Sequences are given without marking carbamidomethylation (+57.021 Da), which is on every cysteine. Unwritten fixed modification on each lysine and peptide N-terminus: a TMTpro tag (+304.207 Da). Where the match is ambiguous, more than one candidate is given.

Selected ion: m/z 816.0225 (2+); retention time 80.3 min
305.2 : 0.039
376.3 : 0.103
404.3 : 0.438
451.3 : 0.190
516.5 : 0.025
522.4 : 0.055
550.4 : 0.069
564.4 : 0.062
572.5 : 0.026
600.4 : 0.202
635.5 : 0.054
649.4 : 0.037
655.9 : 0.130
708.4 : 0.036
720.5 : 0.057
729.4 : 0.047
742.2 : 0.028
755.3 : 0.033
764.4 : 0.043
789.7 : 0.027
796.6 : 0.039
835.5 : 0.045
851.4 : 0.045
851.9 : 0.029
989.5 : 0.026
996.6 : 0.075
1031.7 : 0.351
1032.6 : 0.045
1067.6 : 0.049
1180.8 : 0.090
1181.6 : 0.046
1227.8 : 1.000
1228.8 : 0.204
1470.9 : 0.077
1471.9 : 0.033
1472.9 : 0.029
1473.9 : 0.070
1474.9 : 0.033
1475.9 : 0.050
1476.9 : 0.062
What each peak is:
a1	376.3
b1	404.3
y1	451.3
y7²⁺	516.5
y2	564.4
a3	572.5
b3	600.4
y3	635.5
y4	764.4
b5	796.6
y5	835.5
b7	996.6
y7	1031.7
y7 isotope	1032.6
b8	1067.6
b9	1180.8
b9 isotope	1181.6
y9	1227.8
y9 isotope	1228.8
Interpretation: VPVPVAEAIK
Assignment confidence: almost certain
Mods: only the fixed ones
Chemical formula: C64[13C]14H133N13[15N]4O19
Precursor error: -0.6 ppm
Bond coverage: 7 of 9
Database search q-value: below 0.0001
Species: Streptomyces formicae
Stretches of unproven order: P2-V3, P4-V5

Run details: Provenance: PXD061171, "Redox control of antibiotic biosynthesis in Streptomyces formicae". Sample source (organism): Streptomyces formicae. Recorded for this sample: material: whole-cell biomass; medium: SFM agar; time: 5 days growth. Digestion protease: trypsin. Data were collected with CID fragmentation on Orbitrap Eclipse. Fragments were measured at unit resolution, so match them within 0.5 m/z.